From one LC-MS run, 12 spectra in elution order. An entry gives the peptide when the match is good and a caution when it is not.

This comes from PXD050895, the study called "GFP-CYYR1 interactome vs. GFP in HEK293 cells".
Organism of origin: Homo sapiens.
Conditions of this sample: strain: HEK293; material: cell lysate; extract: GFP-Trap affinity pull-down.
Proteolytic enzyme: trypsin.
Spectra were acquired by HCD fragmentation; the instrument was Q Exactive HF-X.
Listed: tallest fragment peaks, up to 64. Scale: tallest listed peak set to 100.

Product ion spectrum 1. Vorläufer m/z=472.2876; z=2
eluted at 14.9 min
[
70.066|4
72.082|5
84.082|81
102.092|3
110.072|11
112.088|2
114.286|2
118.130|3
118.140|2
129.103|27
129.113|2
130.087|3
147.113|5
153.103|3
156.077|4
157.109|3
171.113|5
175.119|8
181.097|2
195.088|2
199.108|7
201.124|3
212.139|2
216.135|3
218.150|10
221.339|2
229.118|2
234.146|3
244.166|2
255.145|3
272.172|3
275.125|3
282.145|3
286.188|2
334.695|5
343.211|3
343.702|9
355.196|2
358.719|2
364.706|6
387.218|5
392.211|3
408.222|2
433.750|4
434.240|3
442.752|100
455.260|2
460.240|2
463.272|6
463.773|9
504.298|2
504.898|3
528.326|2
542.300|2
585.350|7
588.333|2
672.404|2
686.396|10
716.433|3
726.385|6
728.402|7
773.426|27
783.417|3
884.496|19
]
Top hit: KAREIQAK
Conf.: 50%
Precursor neutral mass: 942.561 Da
Fragment annotation: 84.08 = imm. K-NH3 | 112.09 = imm. R-NH3 | 129.10 = y1-H2O | 129.11 = imm. R | 130.09 = y1-NH3 | 147.11 = y1 | 201.12 = y2-NH3 | 218.15 = y2 | 355.20 = b6-NH3++ | 463.77 = precursor-NH3++ | 588.33 = y5

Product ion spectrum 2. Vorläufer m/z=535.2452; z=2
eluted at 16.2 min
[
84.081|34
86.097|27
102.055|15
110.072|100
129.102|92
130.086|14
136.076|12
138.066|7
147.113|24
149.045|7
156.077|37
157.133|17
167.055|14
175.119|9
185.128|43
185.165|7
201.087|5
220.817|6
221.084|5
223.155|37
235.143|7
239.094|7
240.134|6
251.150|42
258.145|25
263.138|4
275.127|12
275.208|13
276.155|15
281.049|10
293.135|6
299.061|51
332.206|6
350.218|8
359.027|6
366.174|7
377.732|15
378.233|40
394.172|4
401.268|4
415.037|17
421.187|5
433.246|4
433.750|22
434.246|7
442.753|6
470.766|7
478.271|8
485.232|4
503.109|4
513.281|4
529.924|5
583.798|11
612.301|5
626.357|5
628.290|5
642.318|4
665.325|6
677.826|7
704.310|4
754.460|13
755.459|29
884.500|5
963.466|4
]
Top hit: unidentified
Precursor neutral mass: 1068.476 Da

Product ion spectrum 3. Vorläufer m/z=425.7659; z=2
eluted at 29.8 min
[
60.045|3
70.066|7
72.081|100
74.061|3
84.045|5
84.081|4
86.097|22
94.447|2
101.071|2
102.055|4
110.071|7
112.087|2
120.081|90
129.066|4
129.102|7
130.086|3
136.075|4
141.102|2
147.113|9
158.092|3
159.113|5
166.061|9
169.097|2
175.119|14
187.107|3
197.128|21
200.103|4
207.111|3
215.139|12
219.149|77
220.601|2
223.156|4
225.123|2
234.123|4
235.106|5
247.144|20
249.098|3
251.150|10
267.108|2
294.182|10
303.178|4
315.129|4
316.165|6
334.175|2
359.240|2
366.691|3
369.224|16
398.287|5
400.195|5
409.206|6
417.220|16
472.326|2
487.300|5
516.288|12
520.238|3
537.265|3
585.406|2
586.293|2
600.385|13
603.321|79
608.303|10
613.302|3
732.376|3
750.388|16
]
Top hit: IHLQIAR
Conf.: 70%
Precursor neutral mass: 849.517 Da
Fragment annotation: 84.05 = imm. Q-NH3 | 86.10 = imm. L/I | 101.07 = imm. Q | 110.07 = imm. H | 112.09 = imm. R-NH3 | 158.09 = y1-NH3 | 175.12 = y1 | 223.16 = a2 | 251.15 = b2 | 359.24 = y3 | 369.22 = y6++ | 487.30 = y4 | 600.39 = y5
Looks chimeric with: VFSVNGAR [z=2] - 247.14 = b2 | 303.18 = y3 | 334.18 = b3 | 417.22 = y4 | 516.29 = y5 | 603.32 = y6 | 750.39 = y7

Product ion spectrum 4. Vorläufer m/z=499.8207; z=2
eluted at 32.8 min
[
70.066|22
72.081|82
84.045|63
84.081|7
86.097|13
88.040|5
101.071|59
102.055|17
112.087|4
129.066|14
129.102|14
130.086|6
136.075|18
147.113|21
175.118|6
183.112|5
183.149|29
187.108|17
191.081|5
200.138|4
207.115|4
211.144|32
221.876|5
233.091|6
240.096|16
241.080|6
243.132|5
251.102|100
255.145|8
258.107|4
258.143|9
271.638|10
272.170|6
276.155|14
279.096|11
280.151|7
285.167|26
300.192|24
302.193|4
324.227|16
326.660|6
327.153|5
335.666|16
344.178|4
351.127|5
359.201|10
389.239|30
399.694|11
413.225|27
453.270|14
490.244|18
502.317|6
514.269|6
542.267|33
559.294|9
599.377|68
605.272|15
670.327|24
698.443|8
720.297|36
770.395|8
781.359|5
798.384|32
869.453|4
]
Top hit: no confident match
Precursor neutral mass: 997.627 Da

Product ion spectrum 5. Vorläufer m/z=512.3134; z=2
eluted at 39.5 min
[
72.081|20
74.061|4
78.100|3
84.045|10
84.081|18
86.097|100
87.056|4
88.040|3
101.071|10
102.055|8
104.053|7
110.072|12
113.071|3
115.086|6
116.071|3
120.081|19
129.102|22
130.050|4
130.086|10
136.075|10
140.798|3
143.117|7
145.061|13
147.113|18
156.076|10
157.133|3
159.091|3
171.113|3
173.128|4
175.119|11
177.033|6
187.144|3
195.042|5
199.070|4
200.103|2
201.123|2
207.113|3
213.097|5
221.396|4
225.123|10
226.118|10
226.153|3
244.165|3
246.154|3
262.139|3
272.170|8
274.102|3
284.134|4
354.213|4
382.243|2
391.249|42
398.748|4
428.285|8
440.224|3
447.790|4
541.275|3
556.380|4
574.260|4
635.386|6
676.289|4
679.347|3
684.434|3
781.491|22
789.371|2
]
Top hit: not identified
Precursor neutral mass: 1022.612 Da

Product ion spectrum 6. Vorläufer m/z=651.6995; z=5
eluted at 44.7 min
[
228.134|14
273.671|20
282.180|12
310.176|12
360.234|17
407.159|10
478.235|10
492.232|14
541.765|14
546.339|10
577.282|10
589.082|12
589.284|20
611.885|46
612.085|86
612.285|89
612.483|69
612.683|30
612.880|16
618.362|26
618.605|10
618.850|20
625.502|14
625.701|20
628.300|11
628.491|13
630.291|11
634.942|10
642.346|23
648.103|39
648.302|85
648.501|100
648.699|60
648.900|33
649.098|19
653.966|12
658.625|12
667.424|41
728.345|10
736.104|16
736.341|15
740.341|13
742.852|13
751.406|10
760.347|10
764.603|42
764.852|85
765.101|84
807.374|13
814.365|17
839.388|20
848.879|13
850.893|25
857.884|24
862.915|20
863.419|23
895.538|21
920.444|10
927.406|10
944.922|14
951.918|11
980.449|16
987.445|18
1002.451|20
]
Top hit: unassigned
Precursor neutral mass: 3253.461 Da

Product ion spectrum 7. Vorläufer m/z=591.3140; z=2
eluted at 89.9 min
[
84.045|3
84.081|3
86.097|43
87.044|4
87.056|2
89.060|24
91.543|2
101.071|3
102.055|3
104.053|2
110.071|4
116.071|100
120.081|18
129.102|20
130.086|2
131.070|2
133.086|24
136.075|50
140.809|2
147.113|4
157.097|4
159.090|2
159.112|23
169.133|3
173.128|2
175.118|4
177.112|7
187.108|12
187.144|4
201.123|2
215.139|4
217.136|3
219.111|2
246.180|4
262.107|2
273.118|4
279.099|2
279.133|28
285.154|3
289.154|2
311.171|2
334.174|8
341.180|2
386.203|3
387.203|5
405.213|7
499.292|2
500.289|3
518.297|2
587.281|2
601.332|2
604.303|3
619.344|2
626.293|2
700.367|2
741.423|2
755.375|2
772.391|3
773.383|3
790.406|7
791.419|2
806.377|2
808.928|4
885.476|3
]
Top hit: none found
Precursor neutral mass: 1180.613 Da

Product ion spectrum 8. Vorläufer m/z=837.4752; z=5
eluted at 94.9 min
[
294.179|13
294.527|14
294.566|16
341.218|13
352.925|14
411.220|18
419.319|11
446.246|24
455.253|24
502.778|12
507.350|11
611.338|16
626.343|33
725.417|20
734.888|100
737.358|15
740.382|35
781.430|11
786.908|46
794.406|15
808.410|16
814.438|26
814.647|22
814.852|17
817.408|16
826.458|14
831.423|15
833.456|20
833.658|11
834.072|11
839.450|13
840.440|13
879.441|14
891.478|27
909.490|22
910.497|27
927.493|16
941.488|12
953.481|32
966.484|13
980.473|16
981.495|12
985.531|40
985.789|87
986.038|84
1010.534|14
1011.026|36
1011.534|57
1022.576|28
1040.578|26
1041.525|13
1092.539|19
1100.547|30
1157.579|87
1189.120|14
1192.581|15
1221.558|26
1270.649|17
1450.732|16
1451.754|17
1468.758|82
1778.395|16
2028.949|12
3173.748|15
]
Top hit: not identified
Precursor neutral mass: 4182.340 Da

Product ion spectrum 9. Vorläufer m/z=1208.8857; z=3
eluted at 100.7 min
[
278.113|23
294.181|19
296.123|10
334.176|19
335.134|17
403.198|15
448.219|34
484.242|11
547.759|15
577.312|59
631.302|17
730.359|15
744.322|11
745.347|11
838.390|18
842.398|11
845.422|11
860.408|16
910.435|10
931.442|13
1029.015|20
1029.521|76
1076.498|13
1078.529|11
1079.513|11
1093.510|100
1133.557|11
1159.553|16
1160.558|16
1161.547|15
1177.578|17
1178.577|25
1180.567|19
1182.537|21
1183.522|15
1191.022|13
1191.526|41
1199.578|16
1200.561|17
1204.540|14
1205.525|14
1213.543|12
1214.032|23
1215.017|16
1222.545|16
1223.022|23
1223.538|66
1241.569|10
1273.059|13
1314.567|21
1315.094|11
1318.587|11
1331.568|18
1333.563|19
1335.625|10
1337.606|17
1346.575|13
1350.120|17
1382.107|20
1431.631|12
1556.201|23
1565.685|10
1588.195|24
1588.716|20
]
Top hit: no peptide assigned
Precursor neutral mass: 3623.635 Da

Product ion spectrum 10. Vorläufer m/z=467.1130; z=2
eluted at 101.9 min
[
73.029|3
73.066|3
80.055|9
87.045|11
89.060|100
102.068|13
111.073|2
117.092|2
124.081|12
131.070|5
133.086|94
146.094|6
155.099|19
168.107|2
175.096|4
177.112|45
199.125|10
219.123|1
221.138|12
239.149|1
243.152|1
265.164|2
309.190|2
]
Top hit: not identified
Precursor neutral mass: 932.211 Da

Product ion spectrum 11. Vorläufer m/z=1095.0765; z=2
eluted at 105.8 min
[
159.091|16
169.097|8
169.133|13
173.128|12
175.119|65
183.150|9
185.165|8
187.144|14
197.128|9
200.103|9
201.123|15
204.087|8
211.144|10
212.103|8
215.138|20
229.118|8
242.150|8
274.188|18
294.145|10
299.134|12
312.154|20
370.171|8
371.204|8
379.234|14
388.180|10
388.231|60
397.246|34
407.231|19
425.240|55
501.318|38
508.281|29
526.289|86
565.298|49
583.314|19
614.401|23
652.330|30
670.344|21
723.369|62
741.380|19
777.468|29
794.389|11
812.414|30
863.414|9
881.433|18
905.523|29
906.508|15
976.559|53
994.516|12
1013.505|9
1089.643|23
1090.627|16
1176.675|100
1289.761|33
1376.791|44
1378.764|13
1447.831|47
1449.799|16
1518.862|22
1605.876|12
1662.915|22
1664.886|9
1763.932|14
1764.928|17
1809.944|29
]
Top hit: unknown
Precursor neutral mass: 2188.138 Da

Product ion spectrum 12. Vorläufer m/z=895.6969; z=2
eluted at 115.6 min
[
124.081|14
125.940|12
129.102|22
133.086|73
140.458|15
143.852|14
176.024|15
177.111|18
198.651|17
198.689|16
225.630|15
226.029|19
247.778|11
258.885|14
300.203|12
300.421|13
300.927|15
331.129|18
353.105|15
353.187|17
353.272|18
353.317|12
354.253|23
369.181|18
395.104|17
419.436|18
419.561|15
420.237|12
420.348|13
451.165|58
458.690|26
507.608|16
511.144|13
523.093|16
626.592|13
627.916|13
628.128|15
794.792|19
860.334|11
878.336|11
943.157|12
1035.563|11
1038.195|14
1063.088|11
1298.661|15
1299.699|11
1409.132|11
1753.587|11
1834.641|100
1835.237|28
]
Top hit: unidentified
Precursor neutral mass: 1789.379 Da